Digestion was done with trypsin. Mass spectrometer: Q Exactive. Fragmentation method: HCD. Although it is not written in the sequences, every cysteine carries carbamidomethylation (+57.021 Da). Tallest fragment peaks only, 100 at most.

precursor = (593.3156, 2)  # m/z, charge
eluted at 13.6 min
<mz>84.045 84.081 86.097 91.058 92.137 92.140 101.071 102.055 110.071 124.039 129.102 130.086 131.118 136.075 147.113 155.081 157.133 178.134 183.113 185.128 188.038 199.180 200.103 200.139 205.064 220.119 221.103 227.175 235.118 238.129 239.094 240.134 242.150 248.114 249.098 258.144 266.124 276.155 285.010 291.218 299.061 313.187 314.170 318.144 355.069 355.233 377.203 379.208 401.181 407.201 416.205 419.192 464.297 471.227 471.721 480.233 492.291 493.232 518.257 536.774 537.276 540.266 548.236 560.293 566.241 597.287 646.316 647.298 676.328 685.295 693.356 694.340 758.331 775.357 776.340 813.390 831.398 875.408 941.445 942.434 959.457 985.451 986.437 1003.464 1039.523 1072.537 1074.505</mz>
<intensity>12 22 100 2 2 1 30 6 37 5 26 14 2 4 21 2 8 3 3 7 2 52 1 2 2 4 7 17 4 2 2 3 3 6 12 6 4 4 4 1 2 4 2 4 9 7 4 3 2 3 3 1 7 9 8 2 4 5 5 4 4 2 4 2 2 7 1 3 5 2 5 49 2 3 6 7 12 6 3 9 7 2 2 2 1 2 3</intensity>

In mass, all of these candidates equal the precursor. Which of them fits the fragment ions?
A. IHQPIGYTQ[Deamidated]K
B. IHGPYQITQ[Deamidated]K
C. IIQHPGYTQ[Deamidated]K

IIQHPGYTQ[Deamidated]K, labeled C. The number of matched b and y ions is 9 for A, 6 for B and 16 for C.

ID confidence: firm, 99%
Fragment annotation:
84.045 imm Q-NH3
84.081 imm K-NH3
86.097 imm L/I
101.071 imm Q
110.071 imm H
129.102 y1-H2O
130.086 y1-NH3
136.075 imm Y
147.113 y1
155.081 PG internal
199.180 a2
227.175 b2
235.118 HP internal
238.129 QH-CO internal
242.150 IQ internal
258.144 y2-H2O
266.124 QH internal
276.155 y2
318.144 PGY internal
355.233 b3
377.203 y3
379.208 IQH internal
407.201 y7-H2O++
416.205 y7++
419.192 PGYT internal
464.297 a4
471.227 y8-H2O++
471.721 y8-NH3++
480.233 y8++
492.291 b4
536.774 y9++
537.276 y9++ 13C
540.266 y4
548.236 PGYTQ[Deamidated] internal
597.287 y5
676.328 y6-H2O
694.340 y6
813.390 y7-H2O
831.398 y7
941.445 y8-H2O
942.434 y8-NH3
959.457 y8
1039.523 b9
1072.537 y9